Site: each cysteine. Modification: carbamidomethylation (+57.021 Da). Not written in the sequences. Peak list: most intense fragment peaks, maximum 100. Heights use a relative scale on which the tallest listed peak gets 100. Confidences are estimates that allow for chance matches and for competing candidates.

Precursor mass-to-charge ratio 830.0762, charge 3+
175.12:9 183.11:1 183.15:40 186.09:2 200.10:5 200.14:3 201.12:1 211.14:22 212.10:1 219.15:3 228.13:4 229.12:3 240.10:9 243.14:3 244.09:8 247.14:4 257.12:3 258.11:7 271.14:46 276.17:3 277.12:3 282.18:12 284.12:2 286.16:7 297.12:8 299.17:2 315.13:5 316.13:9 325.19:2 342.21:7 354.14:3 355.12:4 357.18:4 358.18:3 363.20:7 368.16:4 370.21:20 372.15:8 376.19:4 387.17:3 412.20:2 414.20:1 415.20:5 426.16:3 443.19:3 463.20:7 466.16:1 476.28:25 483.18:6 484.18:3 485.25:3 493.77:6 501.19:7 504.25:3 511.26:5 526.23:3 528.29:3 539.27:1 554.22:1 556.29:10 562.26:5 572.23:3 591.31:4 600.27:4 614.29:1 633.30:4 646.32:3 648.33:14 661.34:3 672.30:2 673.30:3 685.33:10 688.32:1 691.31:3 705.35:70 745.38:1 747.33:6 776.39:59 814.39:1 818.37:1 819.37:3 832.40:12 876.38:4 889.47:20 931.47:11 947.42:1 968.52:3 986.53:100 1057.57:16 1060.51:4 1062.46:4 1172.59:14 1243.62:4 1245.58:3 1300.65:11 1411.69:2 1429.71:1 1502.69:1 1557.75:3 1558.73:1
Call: AAQVWEFVEQGADAPLAGGDLSTR
Certainty: very high, 99%
Elemental formula: C109H166N30O37
Mass error: +1.5 ppm
Backbone bonds with an ion: 21 of 23
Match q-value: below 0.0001
Measured neutral mass: 2487.207 Da
Order taken from the database: A1-Q3
Peak identities:
m/z 175.12: y1
m/z 276.17: y2
m/z 363.20: y3
m/z 476.28: y4
m/z 591.31: y5
m/z 648.33: y6
m/z 705.35: y7
m/z 776.39: y8
m/z 889.47: y9
m/z 986.53: y10
m/z 493.77: y10 2+
m/z 1057.57: y11
m/z 1172.59: y12
m/z 1243.62: y13
m/z 1300.65: y14
m/z 1557.75: y16
m/z 271.14: b3
m/z 370.21: b4
m/z 556.29: b5
m/z 685.33: b6
m/z 832.40: b7
m/z 931.47: b8
m/z 1060.51: b9
m/z 1245.58: b11
m/z 1502.69: b14
m/z 688.32: y7-NH3
m/z 968.52: y10-H2O
m/z 1411.69: y15-NH3
m/z 814.39: b7-H2O
m/z 243.14: a3
m/z 342.21: a4
m/z 528.29: a5
m/z 183.11: internal-LS-H2O
m/z 183.15: internal-PL-CO
m/z 186.09: internal-QG
m/z 200.10: internal-AQ
m/z 200.14: internal-QV-CO
m/z 201.12: internal-LS
m/z 211.14: internal-PL
m/z 219.15: internal-FV-CO
m/z 228.13: internal-QV
m/z 229.12: internal-VE
m/z 240.10: internal-EQ-H2O
m/z 244.09: internal-GAD
m/z 247.14: internal-FV
m/z 257.12: internal-QGA
m/z 258.11: internal-EQ
m/z 277.12: internal-EF
m/z 282.18: internal-APL
m/z 284.12: internal-DAP
m/z 286.16: internal-VW
m/z 297.12: internal-EQG-H2O
m/z 299.17: internal-AQV
m/z 315.13: internal-EQG
m/z 316.13: internal-WE
m/z 358.18: internal-EFV-H2O
m/z 372.15: internal-QGAD
m/z 376.19: internal-EFV
m/z 415.20: internal-VWE
m/z 463.20: internal-WEF
m/z 504.25: internal-FVEQ
m/z 562.26: internal-VWEF

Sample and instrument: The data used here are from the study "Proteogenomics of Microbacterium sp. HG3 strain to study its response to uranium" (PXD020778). Sample source (organism): Microbacterium sp. Sample details: strain: HG3. Proteins were cut into peptides with trypsin. For these measurements the instrument was Q Exactive HF.